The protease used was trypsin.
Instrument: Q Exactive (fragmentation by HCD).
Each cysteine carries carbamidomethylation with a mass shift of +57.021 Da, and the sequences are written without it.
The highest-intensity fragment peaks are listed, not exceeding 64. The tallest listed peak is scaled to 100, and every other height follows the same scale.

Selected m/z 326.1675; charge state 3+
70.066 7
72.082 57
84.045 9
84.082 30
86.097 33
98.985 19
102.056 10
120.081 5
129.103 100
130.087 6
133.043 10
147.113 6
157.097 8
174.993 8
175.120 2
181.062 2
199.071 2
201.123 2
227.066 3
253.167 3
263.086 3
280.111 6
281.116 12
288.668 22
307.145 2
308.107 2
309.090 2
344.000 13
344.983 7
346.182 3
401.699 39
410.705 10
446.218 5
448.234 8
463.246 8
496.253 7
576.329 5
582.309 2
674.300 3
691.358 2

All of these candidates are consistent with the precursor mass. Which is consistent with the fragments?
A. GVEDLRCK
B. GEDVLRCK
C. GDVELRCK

A
The b and y ion matches total 9 for A, 5 for B and 5 for C.

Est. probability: 0.99
Annotation: 147.11 y1, 307.15 y2, 463.25 y3, 576.33 y4, 288.67 y4(2+), 691.36 y5, 346.18 y5(2+), 410.71 y6(2+), 157.10 b2, 130.09 y1-17, 446.22 y3-17, 401.70 y6-18(2+), 129.10 a2, 72.08 immonium V, 84.05 immonium E-18, 84.08 immonium K-17, 86.10 immonium L/I, 102.06 immonium E, 133.04 immonium C(cam)